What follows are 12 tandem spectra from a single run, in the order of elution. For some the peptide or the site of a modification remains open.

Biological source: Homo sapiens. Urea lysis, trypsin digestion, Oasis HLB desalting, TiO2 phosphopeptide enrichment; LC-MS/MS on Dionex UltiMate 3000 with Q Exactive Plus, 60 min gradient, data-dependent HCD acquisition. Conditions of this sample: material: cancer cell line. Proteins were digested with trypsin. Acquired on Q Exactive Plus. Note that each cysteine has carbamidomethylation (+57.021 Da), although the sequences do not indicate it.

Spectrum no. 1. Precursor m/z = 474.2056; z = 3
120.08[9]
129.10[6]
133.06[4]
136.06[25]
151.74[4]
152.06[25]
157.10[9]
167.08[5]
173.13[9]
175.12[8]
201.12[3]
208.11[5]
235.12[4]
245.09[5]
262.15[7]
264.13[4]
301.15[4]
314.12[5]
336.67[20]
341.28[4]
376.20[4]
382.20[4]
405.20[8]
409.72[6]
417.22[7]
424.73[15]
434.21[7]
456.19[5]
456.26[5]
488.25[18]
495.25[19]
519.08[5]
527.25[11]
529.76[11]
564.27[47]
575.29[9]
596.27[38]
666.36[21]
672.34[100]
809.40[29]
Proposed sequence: ISS[+79.9663]PM[+15.9949]HPSAGGQR
Confidence in the match: 95%
Other contenders: nothing close
Cleavages seen: 7 of 12 | From protein: Transcription elongation factor SPT5 (SUPT5H, O00267) | Protein's organism: Homo sapiens | Neutral mass: 1419.595 Da
Annotation: 173.13 a2 | 175.12 y1 | 201.12 b2 | 245.09 internal PM[+15.9949] | 336.67 y7++ | 405.20 y8++ | 417.22 y4 | 488.25 y5 | 575.29 y6 | 672.34 y7 | 809.40 y8

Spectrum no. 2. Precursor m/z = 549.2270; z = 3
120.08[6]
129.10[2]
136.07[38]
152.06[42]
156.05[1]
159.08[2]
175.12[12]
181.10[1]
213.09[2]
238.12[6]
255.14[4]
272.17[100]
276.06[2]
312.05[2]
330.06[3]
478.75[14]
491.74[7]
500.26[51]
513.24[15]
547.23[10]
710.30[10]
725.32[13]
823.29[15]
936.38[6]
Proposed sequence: ASRS[+79.9663]EPDLYCDPR
Confidence in the match: 90%
Other contenders: AS[+79.9663]RSEPDLYCDPR (prob. 10%)
The site of the modification is ambiguous.
Cleavages seen: 6 of 12 | From protein: Plakophilin-1 (PKP1, Q13835) | Protein's organism: Homo sapiens | Neutral mass: 1644.659 Da
Annotation, taking the likeliest candidate: 159.08 b2 | 175.12 y1 | 213.09 internal PD | 255.14 y2-NH3 | 272.17 y2 | 276.06 internal CD | 513.24 b5-H3PO4 | 547.23 y4 | 710.30 y5 | 725.32 b7-H3PO4 | 823.29 b7 | 936.38 b8

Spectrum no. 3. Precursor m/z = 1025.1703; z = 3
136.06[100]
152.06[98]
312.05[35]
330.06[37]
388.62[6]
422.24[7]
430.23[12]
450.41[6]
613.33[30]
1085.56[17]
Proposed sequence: KAEAAAAPTVAPGPAQPGHVS[+79.9663]PTPATTSPGEK
Confidence in the match: 50%
Other contenders: nothing close
Neutral mass: 3072.489 Da
Annotation: 430.23 y4 | 613.33 b7 | 1085.56 y11

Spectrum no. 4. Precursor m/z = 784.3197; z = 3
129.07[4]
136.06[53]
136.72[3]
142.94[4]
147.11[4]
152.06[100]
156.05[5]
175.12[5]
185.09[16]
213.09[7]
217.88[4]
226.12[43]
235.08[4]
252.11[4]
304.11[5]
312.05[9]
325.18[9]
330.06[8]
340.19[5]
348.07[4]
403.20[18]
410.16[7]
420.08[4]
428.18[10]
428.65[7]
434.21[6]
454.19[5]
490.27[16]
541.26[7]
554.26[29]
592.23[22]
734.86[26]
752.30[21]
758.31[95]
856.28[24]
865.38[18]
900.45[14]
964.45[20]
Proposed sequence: NHLSPQQGGAT[+79.9663]PQVPS[+79.9663]PCCR
Confidence in the match: 65%
Other contenders: NHLS[+79.9663]PQQGGATPQVPS[+79.9663]PCCR (prob. 20%)
The site of the modification is ambiguous.
From protein: Sentrin-specific protease 3 (SENP3, Q9H4L4) | Protein's organism: Homo sapiens | Neutral mass: 2349.937 Da
Annotation, taking the likeliest candidate: 175.12 y1 | 235.08 b2-NH3 | 252.11 b2 | 325.18 internal PQV | 403.20 b7++ | 428.65 y6++ | 434.21 b4-H2O | 592.23 y4 | 758.31 y6-H3PO4 | 856.28 y6

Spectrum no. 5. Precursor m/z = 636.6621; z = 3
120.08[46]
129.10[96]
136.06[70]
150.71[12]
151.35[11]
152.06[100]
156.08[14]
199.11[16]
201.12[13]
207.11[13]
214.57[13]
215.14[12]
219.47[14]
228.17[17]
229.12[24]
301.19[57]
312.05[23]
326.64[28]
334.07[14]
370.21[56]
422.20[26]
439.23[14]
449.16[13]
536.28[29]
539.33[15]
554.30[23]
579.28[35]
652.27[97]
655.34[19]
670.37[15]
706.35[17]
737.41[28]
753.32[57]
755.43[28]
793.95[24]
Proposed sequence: VKLESPTVSTLTPSS[+79.9663]PGK
Confidence in the match: 85%
Other contenders: VKLESPTVSTLTPS[+79.9663]SPGK (prob. 5%)
The site of the modification is ambiguous.
Cleavages seen: 5 of 17 | From protein: Pyrroline-5-carboxylate reductase 2 (PYCR2, Q96C36) | Protein's organism: Homo sapiens | Neutral mass: 1906.964 Da
Annotation, taking the likeliest candidate: 129.10 y1-H2O | 228.17 b2 | 301.19 y3 | 326.64 y6++ | 370.21 y4-H3PO4 | 539.33 b5-H2O | 554.30 y6-H3PO4 | 652.27 y6 | 655.34 y7-H3PO4 | 737.41 b7-H2O | 753.32 y7 | 755.43 b7

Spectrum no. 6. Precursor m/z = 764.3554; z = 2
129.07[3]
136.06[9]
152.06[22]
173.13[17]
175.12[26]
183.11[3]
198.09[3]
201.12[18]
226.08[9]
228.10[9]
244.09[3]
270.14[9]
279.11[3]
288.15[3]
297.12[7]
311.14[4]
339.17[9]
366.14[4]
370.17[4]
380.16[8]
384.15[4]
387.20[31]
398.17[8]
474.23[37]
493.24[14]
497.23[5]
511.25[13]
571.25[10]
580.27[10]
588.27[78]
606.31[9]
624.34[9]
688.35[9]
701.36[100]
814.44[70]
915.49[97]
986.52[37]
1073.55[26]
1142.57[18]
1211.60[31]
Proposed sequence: LSSS[+79.9663]SATLLNSPDR
Confidence in the match: 80%
Other contenders: LSS[+79.9663]SSATLLNSPDR (prob. 15%)
The site of the modification is ambiguous.
From protein: Ensconsin (MAP7, Q14244) | Protein's organism: Homo sapiens | Neutral mass: 1526.696 Da
Annotation, taking the likeliest candidate: 173.13 a2 | 175.12 y1 | 183.11 b2-H2O | 201.12 b2 | 270.14 b3-H2O | 288.15 b3 | 370.17 y3-NH3 | 387.20 y3 | 474.23 y4 | 571.25 y5-NH3 | 588.27 y5 | 701.36 y6 | 814.44 y7 | 915.49 y8 | 986.52 y9 | 1073.55 y10 | 1142.57 y11-H3PO4

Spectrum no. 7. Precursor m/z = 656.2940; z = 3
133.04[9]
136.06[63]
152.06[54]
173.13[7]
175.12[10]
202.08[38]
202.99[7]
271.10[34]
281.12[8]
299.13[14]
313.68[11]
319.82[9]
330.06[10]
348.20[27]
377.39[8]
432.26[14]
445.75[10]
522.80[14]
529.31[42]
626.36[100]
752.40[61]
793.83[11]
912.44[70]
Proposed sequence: NSSLGSPSNLCGS[+79.9663]PPGSIR
Confidence in the match: 90%
Other contenders: nothing close
Cleavages seen: 5 of 18 | From protein: RING finger protein unkempt homolog (UNK, Q9C0B0) | Protein's organism: Homo sapiens | Neutral mass: 1965.860 Da
Annotation: 133.04 immonium C(cam) | 175.12 y1 | 202.08 b2 | 271.10 b3-H2O | 281.12 internal PSN-H2O | 299.13 internal PSN | 313.68 y6++ | 348.20 y7-H3PO4++ | 432.26 y4 | 529.31 y5 | 626.36 y6 | 752.40 y8-H3PO4 | 912.44 y9-H3PO4

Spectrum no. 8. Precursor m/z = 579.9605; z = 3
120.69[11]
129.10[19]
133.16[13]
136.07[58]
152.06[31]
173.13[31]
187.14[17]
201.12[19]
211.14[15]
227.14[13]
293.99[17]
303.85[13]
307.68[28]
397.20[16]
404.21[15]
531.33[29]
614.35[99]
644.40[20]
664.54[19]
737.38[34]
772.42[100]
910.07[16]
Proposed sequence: SLSS[+79.9663]PTVTLSAPLEGAK
Confidence in the match: 60%
Other contenders: SLS[+79.9663]SPTVTLSAPLEGAK (prob. 15%); SLSSPT[+79.9663]VTLSAPLEGAK (prob. 10%)
The site of the modification is ambiguous.
From protein: E3 ubiquitin-protein ligase NEDD4-like (NEDD4L, Q96PU5) | Protein's organism: Homo sapiens | Neutral mass: 1736.860 Da
Annotation, taking the likeliest candidate: 129.10 y1-H2O | 173.13 a2 | 201.12 b2 | 211.14 internal PL | 307.68 y6++ | 397.20 internal PLEG | 404.21 y4 | 614.35 y6 | 772.42 y8

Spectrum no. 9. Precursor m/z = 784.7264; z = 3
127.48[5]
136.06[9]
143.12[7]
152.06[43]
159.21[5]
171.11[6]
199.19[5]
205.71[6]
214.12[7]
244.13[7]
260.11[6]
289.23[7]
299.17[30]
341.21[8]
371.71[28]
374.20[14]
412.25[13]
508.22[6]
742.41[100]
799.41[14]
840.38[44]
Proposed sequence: AVQLMQQVASNGATLPSALSAS[+79.9663]K
Confidence in the match: 45%
Other contenders: AVQLMQQVASNGATLPSALS[+79.9663]ASK (prob. 40%)
The site of the modification is ambiguous.
From protein: BAR/IMD domain-containing adapter protein 2 (BAIAP2, Q9UQB8) | Protein's organism: Homo sapiens | Neutral mass: 2351.157 Da
Annotation, taking the likeliest candidate: 143.12 a2 | 171.11 b2 | 260.11 internal MQ | 299.17 b3 | 341.21 internal VQL | 371.71 y8-H3PO4++ | 374.20 y4-H3PO4 | 412.25 b4 | 742.41 y8-H3PO4 | 799.41 b7 | 840.38 y8

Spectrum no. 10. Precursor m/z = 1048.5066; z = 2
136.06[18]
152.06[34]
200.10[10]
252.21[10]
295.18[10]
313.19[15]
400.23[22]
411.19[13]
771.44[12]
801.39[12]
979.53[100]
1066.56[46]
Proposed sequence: QALDYVELSPLTQAS[+79.9663]PQR
Confidence in the match: 80%
Other contenders: QALDYVELSPLT[+79.9663]QASPQR (prob. 10%)
The site of the modification is ambiguous.
From protein: TRIO and F-actin-binding protein (TRIOBP, Q9H2D6) | Protein's organism: Homo sapiens | Neutral mass: 2094.999 Da
Annotation, taking the likeliest candidate: 200.10 b2 | 295.18 b3-H2O | 313.19 b3 | 400.23 y3 | 411.19 b4-NH3 | 801.39 b7-H2O | 979.53 y9-H3PO4 | 1066.56 y10-H3PO4

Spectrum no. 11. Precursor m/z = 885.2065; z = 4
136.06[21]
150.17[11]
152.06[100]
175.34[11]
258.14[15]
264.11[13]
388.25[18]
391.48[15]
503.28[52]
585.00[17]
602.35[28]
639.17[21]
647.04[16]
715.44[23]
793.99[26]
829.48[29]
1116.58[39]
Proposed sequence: KPVLPALTINPTIAEGPS[+79.9663]PTSEGASEANLVDLQK
Confidence in the match: 30%
Other contenders: KPVLPALT[+79.9663]INPTIAEGPSPTSEGASEANLVDLQK (prob. 10%); KPVLPALTINPTIAEGPSPTS[+79.9663]EGASEANLVDLQK (prob. 5%); KPVLPALTINPT[+79.9663]IAEGPSPTSEGASEANLVDLQK (prob. 5%)
The site of the modification is ambiguous.
Neutral mass: 3536.797 Da
Annotation, taking the likeliest candidate: 258.14 y2-NH3 | 388.25 y3 | 503.28 y4 | 602.35 y5 | 715.44 y6 | 829.48 y7 | 1116.58 y10

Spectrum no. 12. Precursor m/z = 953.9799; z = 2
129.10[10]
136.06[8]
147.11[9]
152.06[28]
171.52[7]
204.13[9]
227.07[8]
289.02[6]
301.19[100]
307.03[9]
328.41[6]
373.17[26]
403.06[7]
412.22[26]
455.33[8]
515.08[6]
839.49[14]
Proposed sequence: SGLDLNTSLS[+79.9663]PSLLQPGK
Confidence in the match: 65%
Other contenders: SGLDLNTS[+79.9663]LSPSLLQPGK (prob. 15%); SGLDLNT[+79.9663]SLSPSLLQPGK (prob. 5%)
The site of the modification is ambiguous.
From protein: DNA endonuclease RBBP8 (RBBP8, Q99708) | Protein's organism: Homo sapiens | Neutral mass: 1905.945 Da
Annotation, taking the likeliest candidate: 129.10 y1-H2O | 147.11 y1 | 204.13 y2 | 301.19 y3 | 373.17 b4 | 412.22 y4-NH3 | 839.49 y8